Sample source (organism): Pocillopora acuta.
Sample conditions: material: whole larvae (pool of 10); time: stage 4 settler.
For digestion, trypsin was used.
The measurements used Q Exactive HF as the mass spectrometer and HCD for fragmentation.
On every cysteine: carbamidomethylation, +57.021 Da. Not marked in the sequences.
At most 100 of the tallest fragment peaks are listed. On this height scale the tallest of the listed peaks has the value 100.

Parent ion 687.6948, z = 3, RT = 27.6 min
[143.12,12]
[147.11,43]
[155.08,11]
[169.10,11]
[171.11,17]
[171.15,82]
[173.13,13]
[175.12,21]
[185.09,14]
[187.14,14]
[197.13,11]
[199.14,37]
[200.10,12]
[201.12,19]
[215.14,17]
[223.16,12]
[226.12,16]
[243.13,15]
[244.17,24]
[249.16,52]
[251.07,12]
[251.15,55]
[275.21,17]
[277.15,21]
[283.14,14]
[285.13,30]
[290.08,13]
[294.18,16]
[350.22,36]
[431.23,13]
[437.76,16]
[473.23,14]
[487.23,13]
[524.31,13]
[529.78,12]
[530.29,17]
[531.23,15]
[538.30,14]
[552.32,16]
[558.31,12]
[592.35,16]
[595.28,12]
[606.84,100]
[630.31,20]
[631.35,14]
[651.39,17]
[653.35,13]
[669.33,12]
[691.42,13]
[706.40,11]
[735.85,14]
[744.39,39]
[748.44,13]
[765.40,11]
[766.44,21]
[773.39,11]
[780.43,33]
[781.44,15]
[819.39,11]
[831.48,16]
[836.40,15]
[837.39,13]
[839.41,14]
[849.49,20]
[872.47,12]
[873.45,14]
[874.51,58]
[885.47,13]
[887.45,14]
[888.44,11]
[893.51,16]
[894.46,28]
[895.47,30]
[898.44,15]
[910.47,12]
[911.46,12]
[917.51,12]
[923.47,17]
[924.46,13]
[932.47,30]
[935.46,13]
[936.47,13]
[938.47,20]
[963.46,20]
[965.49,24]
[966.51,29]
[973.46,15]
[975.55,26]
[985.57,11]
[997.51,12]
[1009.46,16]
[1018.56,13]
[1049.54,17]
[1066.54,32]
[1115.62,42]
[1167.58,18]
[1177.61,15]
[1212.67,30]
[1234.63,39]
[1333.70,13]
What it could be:
  FHKPGENYLTPAYVVTPK 90%
PTMs: none
Elemental formula: C98H145N23O26
Intensity explained: 12%
Bonds covered: 7 of 17
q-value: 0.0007
Residues whose order the peaks leave open: F1-H2, K3-Y8, P11-A12, Y13-T16
Identified fragments:
| m/z | ion |
|---|---|
| 147.11 | y1 |
| 244.17 | y2 |
| 285.13 | b2 |
| 437.76 | y8²⁺ |
| 487.23 | b8²⁺ |
| 669.33 | b12-H2O²⁺ |
| 706.40 | y6 |
| 874.51 | y8 |
| 973.46 | b8 |
| 975.55 | y9 |
Further peaks fit a co-eluting peptide: VVATDKDVGPNAELEYTIK (3+), giving b2 199.14, y4 524.31, y5 653.35, y6 766.44, b9 885.47, y10 1177.61, y11 1234.63, y12 1333.70